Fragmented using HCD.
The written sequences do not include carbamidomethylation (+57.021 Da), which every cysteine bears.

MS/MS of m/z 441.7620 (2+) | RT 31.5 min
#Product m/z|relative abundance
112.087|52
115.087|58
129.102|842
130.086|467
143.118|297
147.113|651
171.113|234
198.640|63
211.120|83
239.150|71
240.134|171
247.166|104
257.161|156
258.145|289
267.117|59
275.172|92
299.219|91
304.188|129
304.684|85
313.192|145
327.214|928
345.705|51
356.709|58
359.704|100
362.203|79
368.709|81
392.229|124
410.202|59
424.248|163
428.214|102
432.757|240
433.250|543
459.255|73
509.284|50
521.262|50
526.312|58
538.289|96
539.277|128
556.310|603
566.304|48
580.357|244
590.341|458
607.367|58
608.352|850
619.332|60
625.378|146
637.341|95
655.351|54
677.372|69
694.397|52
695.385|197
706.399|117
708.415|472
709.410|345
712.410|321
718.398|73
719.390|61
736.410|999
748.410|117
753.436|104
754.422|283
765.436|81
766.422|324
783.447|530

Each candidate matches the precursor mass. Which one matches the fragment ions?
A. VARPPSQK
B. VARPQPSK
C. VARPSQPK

Answer: A, VARPPSQK.

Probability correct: 0.99
Assigned peaks: y1 = 147.113, y2 = 275.172, y3 = 362.203, y4 = 459.255, y5 = 556.310, y6 = 712.410, y6²⁺ = 356.709, y7 = 783.447, y7²⁺ = 392.229, b2 = 171.113, b3 = 327.214, b6 = 608.352, b7 = 736.410, b7²⁺ = 368.709, y1-H2O = 129.102, y1-NH3 = 130.086, y2-H2O = 257.161, y2-NH3 = 258.145, y5-NH3 = 539.277, y6-H2O = 694.397, y6-NH3 = 695.385, y7-H2O = 765.436, y7-NH3 = 766.422, b6-H2O = 590.341, b7-H2O = 718.398, b7-NH3 = 719.390, b7-H2O²⁺ = 359.704, a2 = 143.118, a3 = 299.219, a6 = 580.357, a7 = 708.415, precursor-H2O²⁺ = 432.757, precursor-NH3²⁺ = 433.250, internal-PPSQ = 410.202, Imm-R-NH3 = 112.087